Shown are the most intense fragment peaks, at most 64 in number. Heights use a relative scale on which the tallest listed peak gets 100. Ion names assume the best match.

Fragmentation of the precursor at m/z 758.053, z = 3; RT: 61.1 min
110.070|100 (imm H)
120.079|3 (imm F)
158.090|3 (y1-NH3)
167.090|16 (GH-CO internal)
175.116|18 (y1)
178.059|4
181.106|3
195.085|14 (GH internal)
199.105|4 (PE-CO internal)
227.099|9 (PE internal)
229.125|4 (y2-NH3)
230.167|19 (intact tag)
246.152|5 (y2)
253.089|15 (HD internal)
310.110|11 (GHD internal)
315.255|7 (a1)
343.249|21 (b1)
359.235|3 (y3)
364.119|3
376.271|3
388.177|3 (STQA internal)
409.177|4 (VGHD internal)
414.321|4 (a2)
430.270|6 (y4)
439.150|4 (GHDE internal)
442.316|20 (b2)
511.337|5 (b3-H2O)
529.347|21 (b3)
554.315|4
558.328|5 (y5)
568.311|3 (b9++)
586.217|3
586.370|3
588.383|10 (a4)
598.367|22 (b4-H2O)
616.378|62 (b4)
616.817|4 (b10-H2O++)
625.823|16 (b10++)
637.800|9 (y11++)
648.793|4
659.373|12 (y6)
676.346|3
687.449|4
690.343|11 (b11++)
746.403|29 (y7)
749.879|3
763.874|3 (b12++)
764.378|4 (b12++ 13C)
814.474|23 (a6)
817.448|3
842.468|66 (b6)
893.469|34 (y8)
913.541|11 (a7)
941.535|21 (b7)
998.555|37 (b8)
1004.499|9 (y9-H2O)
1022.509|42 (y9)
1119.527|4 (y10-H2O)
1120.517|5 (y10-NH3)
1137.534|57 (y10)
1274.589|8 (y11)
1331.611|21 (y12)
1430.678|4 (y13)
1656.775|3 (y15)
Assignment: (tmt)-LVSSPEVGHDEFSTQALAR
Estimated confidence: very high, 99%
Matched intensity: 95% | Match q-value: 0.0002 | Source protein: Spectrin beta chain (Sptbn2, Q68FG2) | Neutral mass: 2271.137 Da

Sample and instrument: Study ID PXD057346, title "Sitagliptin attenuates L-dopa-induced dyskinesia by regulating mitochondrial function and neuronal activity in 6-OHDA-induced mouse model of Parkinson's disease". This sample is of Mus musculus origin. The digestion used trypsin. Spectra were acquired by HCD fragmentation; the instrument was Orbitrap Exploris 240.